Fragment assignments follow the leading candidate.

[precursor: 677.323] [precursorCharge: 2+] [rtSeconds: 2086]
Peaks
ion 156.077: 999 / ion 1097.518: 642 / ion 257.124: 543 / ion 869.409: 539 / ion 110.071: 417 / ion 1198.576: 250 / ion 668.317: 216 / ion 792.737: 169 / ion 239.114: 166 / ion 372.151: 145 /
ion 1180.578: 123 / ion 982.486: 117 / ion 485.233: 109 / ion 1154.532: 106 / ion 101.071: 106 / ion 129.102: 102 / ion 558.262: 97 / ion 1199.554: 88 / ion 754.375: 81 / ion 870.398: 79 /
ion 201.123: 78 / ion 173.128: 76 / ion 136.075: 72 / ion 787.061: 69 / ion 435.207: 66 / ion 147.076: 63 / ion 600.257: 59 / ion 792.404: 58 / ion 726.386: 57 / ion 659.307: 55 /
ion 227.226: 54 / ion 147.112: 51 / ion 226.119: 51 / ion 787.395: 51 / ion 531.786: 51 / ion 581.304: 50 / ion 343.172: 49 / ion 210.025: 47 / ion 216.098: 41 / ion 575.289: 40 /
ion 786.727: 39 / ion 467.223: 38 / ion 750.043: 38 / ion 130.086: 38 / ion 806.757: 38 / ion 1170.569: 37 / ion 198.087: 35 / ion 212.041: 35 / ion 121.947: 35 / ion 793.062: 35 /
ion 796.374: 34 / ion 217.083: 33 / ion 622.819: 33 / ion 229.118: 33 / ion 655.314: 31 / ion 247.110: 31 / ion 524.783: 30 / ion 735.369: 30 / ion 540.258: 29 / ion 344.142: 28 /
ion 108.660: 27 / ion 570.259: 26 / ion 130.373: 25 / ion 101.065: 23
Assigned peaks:
101.071,imm(Q)
110.071,imm(H)
156.077,y1
198.087,internal QS-H2O
201.123,internal DI-CO
216.098,internal QS
217.083,internal DT
229.118,internal DI
239.114,y2-H2O
257.124,y2
343.172,b3
344.142,internal DID
372.151,y3
435.207,b8²⁺
467.223,y4-H2O
485.233,y4
558.262,b5
575.289,y10-H2O²⁺
600.257,y5
655.314,b6
668.317,p-H2O²⁺
726.386,a7
754.375,b7
796.374,y7
869.409,b8
982.486,b9
1097.518,b10
1170.569,a11
1198.576,b11
Leading candidate: GERQSPVDIDTH - high
Formula: C55H88N18O22
Cleavages seen: 8 of 11
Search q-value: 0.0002
Precursor neutral mass: 1352.631 Da
Peptide ends: one end was not made by the enzyme
Stretches of unproven order: G1-R3, Q4-S5

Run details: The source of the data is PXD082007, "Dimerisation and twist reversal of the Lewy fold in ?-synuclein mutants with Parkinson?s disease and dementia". Sampled organism(s): Homo sapiens. Sample details: material: brain; extract: sarkosyl-insoluble fraction; method: label-free LC-MS/MS, Q Exactive Plus. Enzyme used for proteolysis: trypsin. Fragmentation technique: HCD.